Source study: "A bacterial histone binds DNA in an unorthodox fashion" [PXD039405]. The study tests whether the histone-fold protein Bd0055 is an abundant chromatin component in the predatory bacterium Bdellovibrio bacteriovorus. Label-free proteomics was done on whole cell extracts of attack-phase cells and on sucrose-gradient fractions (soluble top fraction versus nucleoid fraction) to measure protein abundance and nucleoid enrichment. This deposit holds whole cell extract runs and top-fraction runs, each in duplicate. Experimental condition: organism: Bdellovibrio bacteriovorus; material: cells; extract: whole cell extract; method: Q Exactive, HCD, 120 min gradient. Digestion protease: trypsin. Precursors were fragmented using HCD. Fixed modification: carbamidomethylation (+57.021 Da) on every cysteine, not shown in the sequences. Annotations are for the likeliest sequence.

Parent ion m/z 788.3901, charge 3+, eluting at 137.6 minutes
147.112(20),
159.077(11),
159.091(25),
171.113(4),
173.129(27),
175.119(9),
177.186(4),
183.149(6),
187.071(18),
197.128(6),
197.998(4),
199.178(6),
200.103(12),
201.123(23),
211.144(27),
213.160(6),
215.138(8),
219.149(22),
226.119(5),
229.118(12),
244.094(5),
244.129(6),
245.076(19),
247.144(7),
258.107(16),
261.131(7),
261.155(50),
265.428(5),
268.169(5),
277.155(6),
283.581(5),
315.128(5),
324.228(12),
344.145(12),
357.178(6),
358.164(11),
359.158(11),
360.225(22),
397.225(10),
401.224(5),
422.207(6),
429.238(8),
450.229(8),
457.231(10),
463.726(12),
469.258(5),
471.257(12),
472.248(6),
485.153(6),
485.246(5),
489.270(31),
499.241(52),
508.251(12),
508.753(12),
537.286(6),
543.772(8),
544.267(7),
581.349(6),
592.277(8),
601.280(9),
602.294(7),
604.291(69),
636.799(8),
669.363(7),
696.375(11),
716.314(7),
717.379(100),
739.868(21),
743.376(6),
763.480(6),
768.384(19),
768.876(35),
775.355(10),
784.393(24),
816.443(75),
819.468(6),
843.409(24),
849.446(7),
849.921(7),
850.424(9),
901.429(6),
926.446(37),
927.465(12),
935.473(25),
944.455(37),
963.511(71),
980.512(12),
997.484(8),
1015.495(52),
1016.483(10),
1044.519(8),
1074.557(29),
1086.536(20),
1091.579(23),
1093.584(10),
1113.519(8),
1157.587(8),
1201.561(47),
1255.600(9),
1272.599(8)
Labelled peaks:
y_1	147.112
y_2	261.155
y_3	360.225
y_4	489.270
y_5	604.291
y_6	717.379
y_7	816.443
y_8	963.511
y_9	1091.579
b_2	211.144
b_3	324.228
b_5	581.349
b_6	696.375
b_7	843.409
b_8	944.455
b_9	1015.495
b_10	1086.536
b_11	1201.561
b_12	1272.599
y_2-NH3	244.129
y_4-H2O	471.257
y_4-NH3	472.248
y_9-NH3	1074.557
y_9-H2O^2+	537.286
b_8-H2O	926.446
b_9-H2O	997.484
a_2	183.149
int(AD-CO)	159.077
int(AD)	187.071
int(AQ)	200.103
int(LD-CO)	201.123
int(VL)	213.160
int(FV-CO)	219.149
int(LD)	229.118
int(DE)	245.076
int(FV)	247.144
int(AAD)	258.107
int(DAQ)	315.128
int(DEV)	344.145
int(LDE)	358.164
int(TAAD)	359.158
int(PLW)	397.225
int(VLDE)	457.231
Imm-W	159.091
Suggested sequence: LPLWADM[+15.9949]TAADAQFVLDEVNK
Posterior probability: 95%
Runners-up: -
Mods: oxidation on M7 | Theoretical neutral mass: 2362.1515 Da | Error: -1.3 ppm | Intensity explained: 65% | Backbone bonds with an ion: 18 of 20 | Taxon: Bdellovibrio bacteriovorus | Neutral mass: 2362.148 Da | Order not shown by the fragments: L1-P2, W4-A5